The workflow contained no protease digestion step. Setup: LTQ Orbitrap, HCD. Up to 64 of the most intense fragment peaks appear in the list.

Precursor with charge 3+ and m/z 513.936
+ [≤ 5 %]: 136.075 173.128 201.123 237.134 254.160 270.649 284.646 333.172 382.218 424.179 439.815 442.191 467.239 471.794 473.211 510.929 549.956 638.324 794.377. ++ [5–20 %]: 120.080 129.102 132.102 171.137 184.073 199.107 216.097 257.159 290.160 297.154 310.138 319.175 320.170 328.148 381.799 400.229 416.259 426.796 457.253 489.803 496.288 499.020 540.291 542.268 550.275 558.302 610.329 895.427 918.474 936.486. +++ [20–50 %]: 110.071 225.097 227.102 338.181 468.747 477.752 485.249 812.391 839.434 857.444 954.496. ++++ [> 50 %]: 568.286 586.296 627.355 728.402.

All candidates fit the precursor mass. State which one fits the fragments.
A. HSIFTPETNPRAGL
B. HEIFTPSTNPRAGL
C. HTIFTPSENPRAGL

The answer is A. Matched b and y ions: 13 for A, 6 for B and 4 for C.

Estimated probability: 0.99
What each peak is:
  728.402 y7
  568.286 b5-H2O
  586.296 b5
  627.355 y6
  485.249 b4
  225.097 b2
  227.102 internal PE
  338.181 b3
  468.747 y9-H2O++
  954.496 y9
  857.444 y8
  477.752 y9++
  812.391 b7
  839.434 y8-H2O
  110.071 immonium H
  199.107 internal TP
  120.080 immonium F
  257.159 y5++
  310.138 internal TPE-H2O
  936.486 y9-H2O
  457.253 a4
  558.302 a5
  895.427 b8-H2O
  216.097 internal TN
  328.148 internal TPE
  496.288 y5-NH3
  416.259 y4
  132.102 y1
  320.170 b3-H2O
  610.329 y6-NH3
  442.191 internal PETN
  284.646 b5-H2O++
  254.160 internal PR
  467.239 b4-H2O
  794.377 b7-H2O
  201.123 internal SI
  382.218 internal PRAG
  173.128 internal SI-CO
  333.172 b6-H2O++